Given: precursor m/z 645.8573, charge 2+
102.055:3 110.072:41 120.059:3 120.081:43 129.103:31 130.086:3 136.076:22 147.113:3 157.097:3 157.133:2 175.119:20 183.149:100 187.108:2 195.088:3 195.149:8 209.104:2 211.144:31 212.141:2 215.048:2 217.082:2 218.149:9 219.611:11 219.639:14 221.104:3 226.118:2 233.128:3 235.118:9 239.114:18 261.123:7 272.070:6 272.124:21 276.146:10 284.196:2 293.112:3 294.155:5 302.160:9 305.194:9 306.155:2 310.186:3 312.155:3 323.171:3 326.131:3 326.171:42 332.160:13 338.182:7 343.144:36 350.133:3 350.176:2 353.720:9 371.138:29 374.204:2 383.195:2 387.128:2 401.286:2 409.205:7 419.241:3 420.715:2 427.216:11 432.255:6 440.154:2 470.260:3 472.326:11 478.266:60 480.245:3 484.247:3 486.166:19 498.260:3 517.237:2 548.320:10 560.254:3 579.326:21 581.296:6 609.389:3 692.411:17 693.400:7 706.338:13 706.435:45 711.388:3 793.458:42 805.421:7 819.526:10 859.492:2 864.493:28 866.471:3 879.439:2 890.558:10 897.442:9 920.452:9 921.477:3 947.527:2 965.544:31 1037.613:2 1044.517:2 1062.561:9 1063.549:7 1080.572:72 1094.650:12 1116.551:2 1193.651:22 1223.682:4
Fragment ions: 183.149 is a2 | 1080.572 is y10 | 120.081 is Imm-F | 793.458 is y7 | 326.171 is b3 | 211.144 is b2 | 965.544 is y9 | 864.493 is y8 | 1193.651 is y11 | 579.326 is y5 | 175.119 is y1 | 692.411 is y6 | 427.216 is b4 | 1062.561 is y10-H2O | 1063.549 is y10-NH3 | 409.205 is b4-H2O | 432.255 is y4 | 581.296 is b6-H2O | 480.245 is b5-H2O | 498.260 is b5 | 470.260 is a5 | 217.082 is int(DT) | 947.527 is y9-H2O | 187.108 is int(SV)
Top hit: PLDTATIFASVR
Est. probability: 0.99
Not ruled out: none found
Modified residues: none
Chemical formula: C58H95N15O18
Theoretical neutral mass: 1289.6980 Da
Precursor mass error: +1.6 ppm
Bonds covered: 9 of 11
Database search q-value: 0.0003
Observed mass: 1289.700 Da
Order not shown by the fragments: A9-V11

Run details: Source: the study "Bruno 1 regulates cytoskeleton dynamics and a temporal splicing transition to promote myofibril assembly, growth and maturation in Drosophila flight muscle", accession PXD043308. The sample originates from Drosophila melanogaster. Sample conditions: material: flight muscle. Proteins were subjected to digestion with trypsin. MS instrument: Q Exactive HF | fragmentation: HCD.